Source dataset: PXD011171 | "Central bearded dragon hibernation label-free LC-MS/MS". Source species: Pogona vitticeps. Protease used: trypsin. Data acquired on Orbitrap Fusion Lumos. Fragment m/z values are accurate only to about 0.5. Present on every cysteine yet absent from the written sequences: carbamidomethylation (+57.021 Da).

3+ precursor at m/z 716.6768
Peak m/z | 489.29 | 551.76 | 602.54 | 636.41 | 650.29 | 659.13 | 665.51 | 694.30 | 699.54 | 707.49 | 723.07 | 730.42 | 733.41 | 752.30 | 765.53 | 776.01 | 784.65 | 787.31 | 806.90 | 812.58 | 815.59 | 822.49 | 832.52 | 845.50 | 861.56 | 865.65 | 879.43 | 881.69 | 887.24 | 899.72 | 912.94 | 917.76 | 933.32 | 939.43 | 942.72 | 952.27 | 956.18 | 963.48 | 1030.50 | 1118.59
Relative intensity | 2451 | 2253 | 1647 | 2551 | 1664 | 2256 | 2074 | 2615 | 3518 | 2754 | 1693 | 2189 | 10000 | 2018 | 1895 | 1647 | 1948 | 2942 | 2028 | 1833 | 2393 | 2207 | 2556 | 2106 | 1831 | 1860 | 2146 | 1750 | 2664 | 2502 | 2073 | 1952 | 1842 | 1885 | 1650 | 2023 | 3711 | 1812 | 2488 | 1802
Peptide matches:
1. LKEDQKSCEPTVPFPCGR (90%)
Calculated mass: 2147.0140 Da
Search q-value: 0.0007
Source protein: Coagulation factor IX-like (LOC110084966, A0A6J0UIC3)
Residues: 119-136
Protein's organism: Pogona vitticeps
Measured neutral mass: 2147.009 Da
Stretches of unproven order: L1-E9, P10-T11, P15-R18
Matched peaks:
y4 489.29
y5 636.41
y6 733.41
y7 832.52
y9 1030.50
b9 1118.59
b12-H2O 2+ 699.54